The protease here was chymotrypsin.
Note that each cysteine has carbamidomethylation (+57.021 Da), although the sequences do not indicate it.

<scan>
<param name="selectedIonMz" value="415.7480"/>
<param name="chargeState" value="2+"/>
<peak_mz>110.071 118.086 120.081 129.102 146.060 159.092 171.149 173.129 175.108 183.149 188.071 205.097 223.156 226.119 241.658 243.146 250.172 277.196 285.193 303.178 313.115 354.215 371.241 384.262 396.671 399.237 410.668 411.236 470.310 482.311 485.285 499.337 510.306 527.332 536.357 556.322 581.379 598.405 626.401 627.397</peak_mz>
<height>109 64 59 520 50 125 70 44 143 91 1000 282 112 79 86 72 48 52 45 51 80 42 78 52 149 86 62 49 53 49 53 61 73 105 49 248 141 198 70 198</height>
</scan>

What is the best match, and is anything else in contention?
KNKGVVW
ID confidence: 98%

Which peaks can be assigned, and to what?
159.092 is W immonium, 205.097 is y1, 226.119 is b2-NH3, 243.146 is b2, 354.215 is b3-NH3, 371.241 is b3, 411.236 is b4-NH3, 499.337 is a5, 510.306 is b5-NH3, 527.332 is b5, 598.405 is a6, 626.401 is b6

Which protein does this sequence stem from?
Probable cytochrome c 2.2 (cyc-2.2, Q23240), residues 68 to 74 (other genes whose proteins hold it: 1).

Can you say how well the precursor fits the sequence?
By calculation the m/z is 415.7478, which means an error of +0.5 ppm.

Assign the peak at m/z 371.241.
The peak at m/z 371.241 is assigned to b3, which represents the first 3 residues (KNK), charge 1+.